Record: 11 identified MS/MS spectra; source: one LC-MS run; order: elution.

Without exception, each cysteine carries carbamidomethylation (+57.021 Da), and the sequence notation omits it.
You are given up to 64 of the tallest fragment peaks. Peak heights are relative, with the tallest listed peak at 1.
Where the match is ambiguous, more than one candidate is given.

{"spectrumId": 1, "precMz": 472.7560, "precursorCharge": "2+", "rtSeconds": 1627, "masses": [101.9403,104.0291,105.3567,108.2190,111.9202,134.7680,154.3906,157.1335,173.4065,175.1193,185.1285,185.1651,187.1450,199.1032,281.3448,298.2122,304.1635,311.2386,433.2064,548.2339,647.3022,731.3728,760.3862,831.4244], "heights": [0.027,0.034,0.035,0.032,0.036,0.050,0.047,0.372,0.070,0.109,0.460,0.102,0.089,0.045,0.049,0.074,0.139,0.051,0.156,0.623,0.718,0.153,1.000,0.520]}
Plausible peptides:
* AIIDELDR, 0.90
Ions assigned: 175.12 y1, 647.30 y5, 760.39 y6, 185.13 b2, 298.21 b3, 157.13 a2

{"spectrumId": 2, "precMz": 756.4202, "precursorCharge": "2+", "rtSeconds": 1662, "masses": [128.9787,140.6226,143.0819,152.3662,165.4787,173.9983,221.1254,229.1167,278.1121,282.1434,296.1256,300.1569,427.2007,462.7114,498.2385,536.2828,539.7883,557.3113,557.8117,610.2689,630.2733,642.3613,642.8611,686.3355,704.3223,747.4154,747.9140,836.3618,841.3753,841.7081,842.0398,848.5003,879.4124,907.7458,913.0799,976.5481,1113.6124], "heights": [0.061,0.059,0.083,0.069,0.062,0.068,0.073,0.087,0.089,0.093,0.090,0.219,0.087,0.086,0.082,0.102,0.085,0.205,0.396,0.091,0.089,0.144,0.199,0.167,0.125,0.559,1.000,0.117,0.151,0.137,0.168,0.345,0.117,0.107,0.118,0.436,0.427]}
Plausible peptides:
* EVAVHQTQAFLLR, 0.90
Ions assigned: 848.50 y7, 976.55 y8, 1113.61 y9, 557.31 y9^2, 642.36 y11^2, 229.12 b2, 300.16 b3, 536.28 b5, 282.14 b3-H2O, 747.42 p-H2O^2, 747.91 p-NH3^2, 642.86 y11^2 isotope

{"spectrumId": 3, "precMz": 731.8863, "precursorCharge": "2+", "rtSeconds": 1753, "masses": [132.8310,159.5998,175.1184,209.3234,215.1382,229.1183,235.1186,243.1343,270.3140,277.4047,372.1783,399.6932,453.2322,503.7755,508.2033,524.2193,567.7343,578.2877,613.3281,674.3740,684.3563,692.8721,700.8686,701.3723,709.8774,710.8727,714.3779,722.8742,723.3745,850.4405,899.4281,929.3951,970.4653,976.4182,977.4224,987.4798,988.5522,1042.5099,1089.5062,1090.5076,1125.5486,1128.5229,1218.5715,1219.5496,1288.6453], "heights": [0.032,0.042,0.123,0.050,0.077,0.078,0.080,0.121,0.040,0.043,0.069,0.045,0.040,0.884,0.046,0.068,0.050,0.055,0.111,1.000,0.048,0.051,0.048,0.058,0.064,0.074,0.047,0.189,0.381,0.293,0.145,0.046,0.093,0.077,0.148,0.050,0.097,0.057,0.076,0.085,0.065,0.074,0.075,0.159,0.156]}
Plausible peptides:
* DLLDRPGGYSLTR, 0.99
Ions assigned: 175.12 y1, 850.44 y8, 503.78 y9^2, 674.37 y12^2, 229.12 b2, 613.33 b5, 987.48 b9, 1288.65 b12, 970.47 b9-NH3, 722.87 p-H2O^2, 723.37 p-NH3^2, 215.14 internal LT

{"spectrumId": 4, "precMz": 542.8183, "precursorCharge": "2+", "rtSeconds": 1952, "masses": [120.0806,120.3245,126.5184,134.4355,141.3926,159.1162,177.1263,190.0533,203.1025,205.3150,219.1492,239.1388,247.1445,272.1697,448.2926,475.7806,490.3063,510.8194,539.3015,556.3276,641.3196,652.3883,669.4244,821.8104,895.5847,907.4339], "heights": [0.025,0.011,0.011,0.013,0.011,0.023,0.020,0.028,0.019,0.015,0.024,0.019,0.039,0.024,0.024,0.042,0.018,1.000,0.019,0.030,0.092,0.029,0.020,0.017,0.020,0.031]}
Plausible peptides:
* (ac)-M(ox)LIIQRPR, 0.90
Ions assigned: 272.17 y2, 556.33 y4, 669.42 y5, 895.58 y7, 448.29 y7^2, 190.05 b1, 539.30 y4-NH3, 652.39 y5-NH3, 239.14 b2-CH4SO, 510.82 p-CH4SO^2

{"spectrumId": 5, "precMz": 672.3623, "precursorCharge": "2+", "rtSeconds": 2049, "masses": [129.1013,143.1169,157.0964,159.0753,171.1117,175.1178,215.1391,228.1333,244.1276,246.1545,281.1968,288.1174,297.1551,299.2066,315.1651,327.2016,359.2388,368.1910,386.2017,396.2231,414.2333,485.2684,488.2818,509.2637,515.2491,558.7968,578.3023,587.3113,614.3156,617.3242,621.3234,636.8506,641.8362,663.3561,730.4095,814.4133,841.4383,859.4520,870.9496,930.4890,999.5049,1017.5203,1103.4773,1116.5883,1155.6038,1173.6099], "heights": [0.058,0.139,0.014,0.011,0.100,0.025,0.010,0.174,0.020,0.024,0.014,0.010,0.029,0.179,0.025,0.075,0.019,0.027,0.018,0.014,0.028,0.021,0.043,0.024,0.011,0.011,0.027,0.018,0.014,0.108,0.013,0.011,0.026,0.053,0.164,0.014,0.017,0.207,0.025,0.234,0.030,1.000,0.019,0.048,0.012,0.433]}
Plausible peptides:
* AVGVSAELEEIAR, 0.99
Ions assigned: 175.12 y1, 246.15 y2, 359.24 y3, 488.28 y4, 617.32 y5, 730.41 y6, 859.45 y7, 930.49 y8, 1017.52 y9, 509.26 y9^2, 1116.59 y10, 558.80 y10^2, 1173.61 y11, 587.31 y11^2, 171.11 b2, 228.13 b3, 327.20 b4, 414.23 b5, 485.27 b6, 614.32 b7, 841.44 y7-H2O, 999.50 y9-H2O, 1155.60 y11-H2O, 578.30 y11-H2O^2, 396.22 b5-H2O, 143.12 a2, 299.21 a4, 663.36 p-H2O^2, 129.10 internal VG-CO, 157.10 internal VG, 159.08 internal SA, 244.13 internal GVS, 288.12 internal SAE, 315.17 internal GVSA

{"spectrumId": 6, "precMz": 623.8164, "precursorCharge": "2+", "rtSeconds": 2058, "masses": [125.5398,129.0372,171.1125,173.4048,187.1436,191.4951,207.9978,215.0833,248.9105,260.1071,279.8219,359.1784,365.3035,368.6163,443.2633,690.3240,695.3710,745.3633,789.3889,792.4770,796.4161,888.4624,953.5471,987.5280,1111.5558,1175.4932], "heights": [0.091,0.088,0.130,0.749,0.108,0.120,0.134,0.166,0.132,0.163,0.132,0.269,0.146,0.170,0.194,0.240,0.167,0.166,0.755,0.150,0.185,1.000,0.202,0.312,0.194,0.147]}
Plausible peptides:
* GAMVVVEWAER, 0.90
Ions assigned: 690.32 y5, 789.39 y6, 888.46 y7, 987.53 y8, 260.11 b3, 359.18 b4

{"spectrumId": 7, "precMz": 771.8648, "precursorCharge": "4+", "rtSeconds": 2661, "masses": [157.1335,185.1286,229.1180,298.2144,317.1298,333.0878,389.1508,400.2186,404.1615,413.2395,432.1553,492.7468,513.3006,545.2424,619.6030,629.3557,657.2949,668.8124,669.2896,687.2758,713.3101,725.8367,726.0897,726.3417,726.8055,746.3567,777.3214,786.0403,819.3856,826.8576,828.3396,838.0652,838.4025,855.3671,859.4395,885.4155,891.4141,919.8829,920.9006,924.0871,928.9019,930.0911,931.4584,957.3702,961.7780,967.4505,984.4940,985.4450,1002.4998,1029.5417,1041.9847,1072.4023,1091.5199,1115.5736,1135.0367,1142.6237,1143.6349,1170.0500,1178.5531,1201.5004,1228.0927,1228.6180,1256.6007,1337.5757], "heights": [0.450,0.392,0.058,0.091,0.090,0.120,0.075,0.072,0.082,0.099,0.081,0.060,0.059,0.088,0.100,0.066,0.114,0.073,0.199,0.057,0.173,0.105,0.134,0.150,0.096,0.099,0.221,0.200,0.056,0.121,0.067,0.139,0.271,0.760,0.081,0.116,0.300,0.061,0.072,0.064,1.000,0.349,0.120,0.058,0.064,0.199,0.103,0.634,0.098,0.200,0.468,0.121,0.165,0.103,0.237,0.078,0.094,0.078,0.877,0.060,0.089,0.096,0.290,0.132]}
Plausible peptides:
* ALLDCGVSSVLLFGVTDHKDEDGSYACR, 0.99
Ions assigned: 713.31 y6, 828.34 y7, 957.37 y8, 1072.40 y9, 1337.58 y11, 669.29 y11^2, 726.81 y12^2, 777.32 y13^2, 826.86 y14^2, 855.37 y15^2, 928.90 y16^2, 619.60 y16^3, 985.45 y17^2, 657.29 y17^3, 1041.98 y18^2, 1091.52 y19^2, 1135.04 y20^2, 1178.55 y21^2, 786.04 y21^3, 1228.09 y22^2, 1256.60 y23^2, 838.07 y23^3, 891.41 y24^3, 967.45 y26^3, 725.84 y26^4, 185.13 b2, 298.21 b3, 413.24 b4, 1002.50 b10, 1115.57 b11, 1170.05 y21-NH3^2, 885.42 b9-H2O, 984.49 b10-H2O, 157.13 a2, 229.12 internal LD, 317.13 internal CGV, 333.09 internal DCG, 389.15 internal LDC, 404.16 internal CGVS, 432.16 internal DCGV, 726.09 y26^4 isotope, 726.34 y26^4 2nd isotope, 838.40 y23^3 isotope

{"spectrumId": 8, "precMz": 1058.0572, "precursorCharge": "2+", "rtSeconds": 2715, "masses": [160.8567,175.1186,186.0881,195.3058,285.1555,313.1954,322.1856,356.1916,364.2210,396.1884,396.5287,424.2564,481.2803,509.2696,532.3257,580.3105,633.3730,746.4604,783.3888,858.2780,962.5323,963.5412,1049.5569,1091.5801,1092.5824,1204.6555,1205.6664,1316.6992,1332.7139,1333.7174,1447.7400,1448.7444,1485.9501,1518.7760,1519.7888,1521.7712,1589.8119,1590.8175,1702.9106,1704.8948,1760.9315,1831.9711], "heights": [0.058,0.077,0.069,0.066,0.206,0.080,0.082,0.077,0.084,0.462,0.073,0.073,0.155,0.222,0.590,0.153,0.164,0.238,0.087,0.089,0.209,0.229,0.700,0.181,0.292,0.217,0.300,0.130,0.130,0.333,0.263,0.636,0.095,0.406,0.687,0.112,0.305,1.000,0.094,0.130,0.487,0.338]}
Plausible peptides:
* QGVAGLAADQLETDLTPLFR, 0.99
Ions assigned: 175.12 y1, 322.19 y2, 532.33 y4, 633.37 y5, 746.46 y6, 962.53 y8, 1091.58 y9, 1204.66 y10, 1332.71 y11, 1447.74 y12, 1518.78 y13, 1589.81 y14, 1702.91 y15, 186.09 b2, 285.16 b3, 356.19 b4, 783.39 b9, 396.19 b5-NH3, 509.27 b6-NH3, 580.31 b7-NH3, 1049.56 p-NH3^2, 963.54 y8 isotope, 1205.67 y10 isotope, 1519.79 y13 isotope

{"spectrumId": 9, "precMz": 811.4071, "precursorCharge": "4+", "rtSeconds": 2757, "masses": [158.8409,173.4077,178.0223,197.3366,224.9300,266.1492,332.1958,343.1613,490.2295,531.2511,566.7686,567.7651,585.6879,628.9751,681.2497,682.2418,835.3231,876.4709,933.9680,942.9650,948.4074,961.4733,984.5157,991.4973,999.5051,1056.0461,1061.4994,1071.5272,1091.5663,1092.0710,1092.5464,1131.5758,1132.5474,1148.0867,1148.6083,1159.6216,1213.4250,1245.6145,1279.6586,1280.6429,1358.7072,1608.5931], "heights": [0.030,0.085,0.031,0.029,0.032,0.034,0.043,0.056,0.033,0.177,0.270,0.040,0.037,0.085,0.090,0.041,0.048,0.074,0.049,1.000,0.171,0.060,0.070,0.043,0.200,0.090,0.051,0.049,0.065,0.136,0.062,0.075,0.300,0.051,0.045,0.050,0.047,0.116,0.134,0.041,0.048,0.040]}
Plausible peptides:
* HDSDPEPGILALLPSGFVDHALFAQAMTHR, 0.90
Ions assigned: 961.47 y8, 942.97 y17^2, 628.98 y17^3, 999.51 y18^2, 1056.05 y19^2, 1091.57 y20^2, 681.25 b6, 835.32 b8, 948.41 b9, 1061.50 b10, 531.25 b10^2, 566.77 b11^2, 1245.61 b12, 1358.71 b13, 933.97 y17-H2O^2, 1092.07 y20^2 isotope
Looks chimeric with: DVQFFYNLYVANK/2 at m/z 810.91, with 332.20 y3, 343.16 b3, 490.23 b4, 984.52 y8

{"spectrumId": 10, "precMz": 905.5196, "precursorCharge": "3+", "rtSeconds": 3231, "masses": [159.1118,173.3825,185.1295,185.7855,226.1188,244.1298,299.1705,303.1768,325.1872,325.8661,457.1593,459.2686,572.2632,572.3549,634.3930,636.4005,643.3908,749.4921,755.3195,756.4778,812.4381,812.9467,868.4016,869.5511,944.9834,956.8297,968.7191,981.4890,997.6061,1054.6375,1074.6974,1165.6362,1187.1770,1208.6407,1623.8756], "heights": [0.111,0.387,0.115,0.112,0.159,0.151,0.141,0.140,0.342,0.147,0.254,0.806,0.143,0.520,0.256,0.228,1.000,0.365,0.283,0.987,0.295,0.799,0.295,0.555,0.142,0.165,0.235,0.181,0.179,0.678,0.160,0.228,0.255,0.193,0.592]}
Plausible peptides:
* GVSVPVIVGGIIPEDDIGQLIALGVQR, 0.90
Ions assigned: 303.18 y2, 459.27 y4, 572.35 y5, 643.39 y6, 756.48 y7, 869.55 y8, 997.61 y9, 1054.64 y10, 1623.88 y15, 812.44 y15^2, 244.13 b3, 226.12 b3-H2O, 325.19 b4-H2O, 634.39 b7-H2O, 185.13 internal IA, 299.17 internal IGQ, 457.16 internal PEDD

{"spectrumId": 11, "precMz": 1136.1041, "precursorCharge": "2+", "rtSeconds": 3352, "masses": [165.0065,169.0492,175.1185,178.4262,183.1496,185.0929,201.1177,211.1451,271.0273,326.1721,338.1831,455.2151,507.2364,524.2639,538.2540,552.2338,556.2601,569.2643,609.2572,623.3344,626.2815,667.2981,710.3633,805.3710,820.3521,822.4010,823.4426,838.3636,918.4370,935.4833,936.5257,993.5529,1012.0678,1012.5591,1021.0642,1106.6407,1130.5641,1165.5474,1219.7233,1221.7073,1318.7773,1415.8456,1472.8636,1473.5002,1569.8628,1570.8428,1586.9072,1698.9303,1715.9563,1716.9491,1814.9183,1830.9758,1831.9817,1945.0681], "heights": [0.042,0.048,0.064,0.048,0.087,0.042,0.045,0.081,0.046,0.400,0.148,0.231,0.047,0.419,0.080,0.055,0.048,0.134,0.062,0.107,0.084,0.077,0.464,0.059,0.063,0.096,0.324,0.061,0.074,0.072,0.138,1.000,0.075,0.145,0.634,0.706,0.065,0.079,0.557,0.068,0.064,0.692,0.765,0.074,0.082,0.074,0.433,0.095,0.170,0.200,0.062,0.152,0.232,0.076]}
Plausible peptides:
* ETPLDENGPVLLGLLSVWYR, 0.99
Ions assigned: 175.12 y1, 338.18 y2, 524.26 y3, 623.33 y4, 710.36 y5, 823.44 y6, 936.53 y7, 993.55 y8, 1106.64 y9, 1219.72 y10, 1318.78 y11, 1415.85 y12, 1472.86 y13, 1586.91 y14, 1715.96 y15, 1830.98 y16, 1021.06 y18^2, 556.26 b5, 507.24 y3-NH3, 1569.86 y14-NH3, 1698.93 y15-NH3, 1012.07 y18-H2O^2, 1012.56 y18-NH3^2, 538.25 b5-H2O, 667.30 b6-H2O, 838.36 b8-H2O, 183.15 internal PL-CO, 211.15 internal PL, 326.17 internal PLD, 455.22 internal PLDE, 626.28 internal PLDENG, 1716.95 y15 isotope, 1831.98 y16 isotope

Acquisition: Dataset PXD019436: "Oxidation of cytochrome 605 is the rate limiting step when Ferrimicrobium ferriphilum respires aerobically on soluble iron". The specimen is from Ferrimicrobium acidiphilum DSM 19497. The protein sample was treated with trypsin for digestion. The measurements used Orbitrap Fusion as the mass spectrometer and HCD for fragmentation.